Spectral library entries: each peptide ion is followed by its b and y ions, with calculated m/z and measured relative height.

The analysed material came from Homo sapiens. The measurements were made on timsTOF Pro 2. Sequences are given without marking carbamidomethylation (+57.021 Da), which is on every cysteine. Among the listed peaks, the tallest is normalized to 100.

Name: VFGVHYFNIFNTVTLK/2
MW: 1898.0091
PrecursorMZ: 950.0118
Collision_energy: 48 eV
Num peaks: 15
304.166 88 b3
361.245 51 y3
460.313 31 y4
540.293 37 b5
703.356 26 b6
822.472 58 y7
850.425 69 b7
935.556 7 y8
964.468 23 b8
1049.599 100 y9
1077.552 28 b9
1224.620 53 b10
1359.731 21 y11
1439.711 7 b12
1496.790 23 y12

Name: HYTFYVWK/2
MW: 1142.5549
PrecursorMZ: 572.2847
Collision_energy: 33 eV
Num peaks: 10
301.130 42 b2
333.192 43 y2
432.261 40 y3
549.246 39 b4
712.309 38 b5
742.392 60 y5
811.377 35 b6
843.440 47 y6
997.457 28 b7
1006.503 100 y7

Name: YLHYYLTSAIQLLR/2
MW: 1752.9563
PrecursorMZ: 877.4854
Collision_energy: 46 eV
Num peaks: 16
414.214 100 b3
529.346 37 y4
577.277 45 b4
713.467 40 y6
740.340 39 b5
800.499 25 y7
853.424 30 b6
901.547 23 y8
954.472 11 b7
1014.631 24 y9
1112.541 20 b9
1177.694 72 y10
1225.625 23 b10
1340.757 55 y11
1353.684 33 b11
1477.816 36 y12

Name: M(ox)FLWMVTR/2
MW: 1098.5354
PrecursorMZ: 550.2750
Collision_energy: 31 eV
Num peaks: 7
375.235 67 y3
408.195 88 b3
506.276 45 y4
692.355 80 y5
725.315 54 b5
805.439 100 y6
952.507 93 y7

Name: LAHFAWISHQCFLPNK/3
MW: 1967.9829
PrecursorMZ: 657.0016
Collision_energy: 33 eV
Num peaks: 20
261.156 41 y2
322.187 64 b3
358.208 56 y3
469.256 82 b4
471.293 100 y4
532.277 75 b9++
540.293 81 b5
565.774 72 y9++
596.307 69 b10++
715.356 86 y11++
726.372 67 b6
749.856 65 b12++
750.874 58 y12++
778.392 45 y6
806.398 63 b13++
824.409 85 y13++
892.938 67 y14++
906.450 81 y7
1043.509 45 y8
1130.541 58 y9